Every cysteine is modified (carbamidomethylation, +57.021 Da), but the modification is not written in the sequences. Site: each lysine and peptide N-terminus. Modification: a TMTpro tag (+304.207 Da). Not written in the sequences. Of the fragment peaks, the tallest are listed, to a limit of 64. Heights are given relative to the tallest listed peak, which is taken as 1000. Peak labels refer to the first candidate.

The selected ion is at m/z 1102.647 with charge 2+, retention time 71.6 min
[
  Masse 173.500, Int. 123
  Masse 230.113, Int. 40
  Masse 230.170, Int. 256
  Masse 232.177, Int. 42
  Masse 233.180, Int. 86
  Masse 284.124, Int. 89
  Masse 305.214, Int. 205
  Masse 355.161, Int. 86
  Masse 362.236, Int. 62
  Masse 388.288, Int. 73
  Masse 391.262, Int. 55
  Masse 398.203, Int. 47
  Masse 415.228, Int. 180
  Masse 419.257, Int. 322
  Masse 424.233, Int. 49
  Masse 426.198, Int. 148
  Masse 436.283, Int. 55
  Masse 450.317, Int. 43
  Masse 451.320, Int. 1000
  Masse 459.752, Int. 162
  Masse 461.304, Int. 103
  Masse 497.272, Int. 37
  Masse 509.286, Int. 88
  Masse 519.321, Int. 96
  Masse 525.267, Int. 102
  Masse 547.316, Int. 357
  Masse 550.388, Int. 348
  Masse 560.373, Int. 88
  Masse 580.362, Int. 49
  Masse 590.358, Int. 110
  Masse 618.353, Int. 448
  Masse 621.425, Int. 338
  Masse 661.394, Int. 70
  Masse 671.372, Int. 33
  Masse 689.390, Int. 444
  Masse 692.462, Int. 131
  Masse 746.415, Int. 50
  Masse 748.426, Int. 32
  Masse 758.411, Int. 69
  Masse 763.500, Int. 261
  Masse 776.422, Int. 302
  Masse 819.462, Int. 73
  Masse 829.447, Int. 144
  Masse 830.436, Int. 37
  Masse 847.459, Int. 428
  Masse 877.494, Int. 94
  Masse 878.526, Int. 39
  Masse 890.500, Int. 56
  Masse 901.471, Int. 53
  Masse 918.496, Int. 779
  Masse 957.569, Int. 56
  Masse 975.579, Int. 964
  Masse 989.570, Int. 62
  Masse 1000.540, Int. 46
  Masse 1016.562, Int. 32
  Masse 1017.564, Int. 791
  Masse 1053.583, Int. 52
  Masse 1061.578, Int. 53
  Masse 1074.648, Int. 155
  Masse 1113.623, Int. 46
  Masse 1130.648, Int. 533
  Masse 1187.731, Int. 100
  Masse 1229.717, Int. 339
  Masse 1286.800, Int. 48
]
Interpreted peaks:
451.32  y1+ +K
550.39  y2+ +V
621.43  y3+ +A
692.46  y4+ +A
763.50  y5+ +A
878.53  y6+ +D
975.58  y7+ +P
1074.65  y8+ +V
1187.73  y9+ +L
1286.80  y10+ +V
419.26  b1+ +N
547.32  b2+ +Q
618.35  b3+ +A
689.39  b4+ +A
776.42  b5+ +S
847.46  b6+ +A
918.50  b7+ +A
1017.56  b8+ +V
1130.65  b9+ +L
1229.72  b10+ +V
957.57  y7-H2O+
758.41  b5-H2O+
829.45  b6-H2O+
830.44  b6-NH3+
901.47  b7-NH3+
1000.54  b8-NH3+
1113.62  b9-NH3+
391.26  a1+
519.32  a2+
590.36  a3+
661.39  a4+
748.43  a5+
819.46  a6+
890.50  a7+
989.57  a8+
230.11  internal AAS
284.12  internal PDA
355.16  internal PDAA
426.20  internal PDAAA
525.27  internal PDAAAV
305.21  tag ion
Likeliest peptide: NQAASAAVLVPDAAAVK
Chance of being right: 0.99
PTMs: only the fixed ones
Formula: C85[13C]14H168N22[15N]4O29
Theoretical neutral mass: 2203.2822 Da
Share of listed intensity explained: 84%
Cleavages seen: 16 of 16
Protein: SEC14-like protein 1 (Sec14l1, A6HL08)
Position in protein: 198-214
Measured neutral mass: 2203.279 Da

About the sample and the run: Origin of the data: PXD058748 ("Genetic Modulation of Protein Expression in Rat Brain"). In terms of species, the sample is from Rattus norvegicus. Conditions of this sample: material: whole brain. The protease here was trypsin. How were the spectra acquired? On Orbitrap Fusion, using HCD.